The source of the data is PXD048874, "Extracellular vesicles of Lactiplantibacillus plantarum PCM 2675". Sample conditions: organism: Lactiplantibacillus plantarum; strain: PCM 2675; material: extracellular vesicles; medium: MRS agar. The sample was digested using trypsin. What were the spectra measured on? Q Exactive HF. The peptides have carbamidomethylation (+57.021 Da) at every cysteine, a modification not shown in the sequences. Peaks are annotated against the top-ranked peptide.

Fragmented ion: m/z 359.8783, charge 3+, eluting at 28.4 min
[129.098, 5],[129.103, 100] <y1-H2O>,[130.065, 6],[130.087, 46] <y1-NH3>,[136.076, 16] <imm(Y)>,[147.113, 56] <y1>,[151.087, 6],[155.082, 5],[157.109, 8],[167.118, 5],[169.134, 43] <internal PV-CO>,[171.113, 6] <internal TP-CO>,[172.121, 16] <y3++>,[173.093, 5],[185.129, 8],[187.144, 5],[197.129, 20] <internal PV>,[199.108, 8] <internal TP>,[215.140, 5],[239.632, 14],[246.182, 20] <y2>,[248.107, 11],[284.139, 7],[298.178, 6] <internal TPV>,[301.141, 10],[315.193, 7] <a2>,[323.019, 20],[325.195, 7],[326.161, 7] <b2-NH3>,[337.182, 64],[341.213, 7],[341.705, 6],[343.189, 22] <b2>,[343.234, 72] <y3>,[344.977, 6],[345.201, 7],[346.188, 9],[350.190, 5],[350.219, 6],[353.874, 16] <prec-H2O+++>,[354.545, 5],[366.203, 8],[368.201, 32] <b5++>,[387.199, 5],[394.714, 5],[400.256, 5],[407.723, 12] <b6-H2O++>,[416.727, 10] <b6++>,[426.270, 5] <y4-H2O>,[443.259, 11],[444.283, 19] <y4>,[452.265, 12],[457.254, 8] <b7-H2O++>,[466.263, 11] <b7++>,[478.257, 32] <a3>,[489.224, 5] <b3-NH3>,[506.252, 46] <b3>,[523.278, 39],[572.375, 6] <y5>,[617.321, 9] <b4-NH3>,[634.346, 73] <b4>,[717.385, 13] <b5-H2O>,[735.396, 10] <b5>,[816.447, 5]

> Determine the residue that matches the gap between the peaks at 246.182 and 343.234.
The peaks are 97.052 apart, matching proline (P) with residue mass 97.053.

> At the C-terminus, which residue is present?
Lysine, i.e. K.

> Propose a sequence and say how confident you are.
RWYKTPVK [99%]